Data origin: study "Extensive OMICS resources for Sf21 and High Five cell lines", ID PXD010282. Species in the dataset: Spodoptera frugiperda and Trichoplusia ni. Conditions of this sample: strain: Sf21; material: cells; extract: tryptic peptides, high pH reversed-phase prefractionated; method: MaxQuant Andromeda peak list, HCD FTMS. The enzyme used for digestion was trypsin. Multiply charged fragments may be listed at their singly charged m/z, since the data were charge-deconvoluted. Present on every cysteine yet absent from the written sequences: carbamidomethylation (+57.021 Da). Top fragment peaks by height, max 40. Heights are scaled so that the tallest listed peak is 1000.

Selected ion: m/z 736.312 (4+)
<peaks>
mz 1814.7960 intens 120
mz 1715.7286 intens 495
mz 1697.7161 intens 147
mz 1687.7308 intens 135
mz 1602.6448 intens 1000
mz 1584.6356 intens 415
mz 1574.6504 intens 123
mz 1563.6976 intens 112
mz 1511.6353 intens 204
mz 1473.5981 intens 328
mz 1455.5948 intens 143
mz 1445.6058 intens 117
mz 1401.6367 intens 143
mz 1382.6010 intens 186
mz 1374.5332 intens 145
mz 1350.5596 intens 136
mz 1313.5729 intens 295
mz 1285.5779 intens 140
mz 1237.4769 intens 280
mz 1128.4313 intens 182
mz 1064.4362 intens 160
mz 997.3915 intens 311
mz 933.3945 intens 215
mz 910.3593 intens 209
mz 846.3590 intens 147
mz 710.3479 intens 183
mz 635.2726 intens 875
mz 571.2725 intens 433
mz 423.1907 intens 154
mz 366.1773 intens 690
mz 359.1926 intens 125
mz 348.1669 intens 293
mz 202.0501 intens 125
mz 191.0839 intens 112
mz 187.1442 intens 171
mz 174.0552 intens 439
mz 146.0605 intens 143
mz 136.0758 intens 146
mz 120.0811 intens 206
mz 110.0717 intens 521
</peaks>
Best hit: EVHPGLYHCGYCELVMSGW[Dioxidation]PDM[Oxidation]EK
Confidence: tentative, 40%
Competing matches: other [tentative, 60%]
Peak labels: b13 = 1602.6448, y5 = 635.2726, b3 = 366.1773, immonium H = 110.0717, b14 = 1715.7286, y5-CH4SO = 571.2725, b13-H2O = 1584.6356, b12 = 1473.5981, y8 = 997.3915, b11 = 1313.5729, b3-H2O = 348.1669, y8-CH4SO = 933.3945, y7 = 910.3593, y9 = 1128.4313, y9-CH4SO = 1064.4362, y3 = 423.1907, b14-H2O = 1697.7161, y7-CH4SO = 846.3590, immonium Y = 136.0758, b12-H2O = 1455.5948, a11 = 1285.5779, a14 = 1687.7308, y3-CH4SO = 359.1926, a13 = 1574.6504, b15 = 1814.7960, a12 = 1445.6058